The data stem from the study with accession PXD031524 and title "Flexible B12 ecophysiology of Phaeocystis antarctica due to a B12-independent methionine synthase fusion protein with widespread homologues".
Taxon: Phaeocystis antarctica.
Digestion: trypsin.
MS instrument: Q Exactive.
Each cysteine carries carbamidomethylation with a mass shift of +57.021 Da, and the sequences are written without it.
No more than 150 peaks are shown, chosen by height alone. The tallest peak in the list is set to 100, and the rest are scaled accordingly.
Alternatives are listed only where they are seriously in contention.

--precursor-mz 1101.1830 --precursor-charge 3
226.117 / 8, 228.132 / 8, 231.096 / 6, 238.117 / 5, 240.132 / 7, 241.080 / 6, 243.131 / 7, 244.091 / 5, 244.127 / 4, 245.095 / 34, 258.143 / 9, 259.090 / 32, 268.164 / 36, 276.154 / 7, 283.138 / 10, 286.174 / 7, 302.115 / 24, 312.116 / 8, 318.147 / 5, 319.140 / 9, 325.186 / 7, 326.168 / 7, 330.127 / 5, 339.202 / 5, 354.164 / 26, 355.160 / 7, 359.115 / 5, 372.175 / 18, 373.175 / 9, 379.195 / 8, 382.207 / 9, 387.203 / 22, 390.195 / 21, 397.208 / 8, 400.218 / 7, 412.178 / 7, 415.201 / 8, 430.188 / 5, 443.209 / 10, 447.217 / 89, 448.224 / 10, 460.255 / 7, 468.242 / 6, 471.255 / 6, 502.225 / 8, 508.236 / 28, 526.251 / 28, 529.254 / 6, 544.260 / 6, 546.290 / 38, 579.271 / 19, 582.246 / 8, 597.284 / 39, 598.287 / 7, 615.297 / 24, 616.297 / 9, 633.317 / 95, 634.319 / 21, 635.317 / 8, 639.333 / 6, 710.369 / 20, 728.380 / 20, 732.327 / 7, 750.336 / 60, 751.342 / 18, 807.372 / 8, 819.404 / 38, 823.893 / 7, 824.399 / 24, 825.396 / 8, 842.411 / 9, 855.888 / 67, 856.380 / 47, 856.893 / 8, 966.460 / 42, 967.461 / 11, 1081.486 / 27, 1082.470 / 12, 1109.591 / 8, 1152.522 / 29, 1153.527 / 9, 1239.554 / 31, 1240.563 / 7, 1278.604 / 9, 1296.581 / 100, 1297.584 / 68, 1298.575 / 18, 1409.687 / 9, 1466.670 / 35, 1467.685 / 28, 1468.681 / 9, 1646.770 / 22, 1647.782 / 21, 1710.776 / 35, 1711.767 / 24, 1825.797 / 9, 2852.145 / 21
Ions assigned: internal ATA-H2O = 226.117 | internal LN = 228.132 | a2 = 231.096 | b2-H2O = 241.080 | internal EL = 243.131 | internal NE = 244.091 | internal ATA = 244.127 | internal PM[+15.9949] = 245.095 | y2-H2O = 258.143 | b2 = 259.090 | internal PAV = 268.164 | y2 = 276.154 | internal NPA = 283.138 | internal LAT = 286.174 | internal PM[+15.9949]G = 302.115 | internal M[+15.9949]GL = 318.147 | internal LNP = 325.186 | b3-H2O = 354.164 | b3 = 372.175 | b3 M+1 = 373.175 | internal NPAV = 382.207 | y3 = 390.195 | internal TALN = 400.218 | internal PM[+15.9949]GL = 415.201 | y4-NH3 = 430.188 | b4 = 443.209 | y4 = 447.217 | y4 M+1 = 448.224 | b5-H2O = 526.251 | y5-NH3 = 529.254 | b5 = 544.260 | y5 = 546.290 | b6-H2O = 597.284 | b6-H2O M+1 = 598.287 | b6 = 615.297 | b6 M+1 = 616.297 | y6 = 633.317 | y6 M+1 = 634.319 | internal PAVGYF = 635.317 | b7-H2O = 710.369 | b7 = 728.380 | y15++ = 807.372 | y7 = 819.404 | y16-CH4SO++ = 823.893 | b8-H2O = 824.399 | b8-H2O M+1 = 825.396 | b8 = 842.411 | y16++ = 855.888 | y8 = 966.460 | y8 M+1 = 967.461 | y9 = 1081.486 | b11 = 1109.591 | y10 = 1152.522 | y10 M+1 = 1153.527 | y11 = 1239.554 | y11 M+1 = 1240.563 | y12 = 1296.581 | y12 M+1 = 1297.584 | y13 = 1409.687 | y14 = 1466.670 | y14 M+1 = 1467.685 | y14 M+2 = 1468.681 | y16-CH4SO = 1646.770 | y16-CH4SO M+1 = 1647.782 | y16 = 1710.776 | y16 M+1 = 1711.767 | y17 = 1825.797
Peptide candidates:
1. EELATALNPAVGYFDPM[+15.9949]GLGSADFWSVGNEK (prob. 99%)
Mods: oxidation on M17
Mass error: -0.4 ppm
Explained intensity: 79%
Protein match: Uncharacterized protein (PANT1444_LOCUS19382, A0A7S0I1K4)
Residues: 32-62
Species: Phaeocystis antarctica
Order taken from the database: P9-V11, G12-F14, E30-K31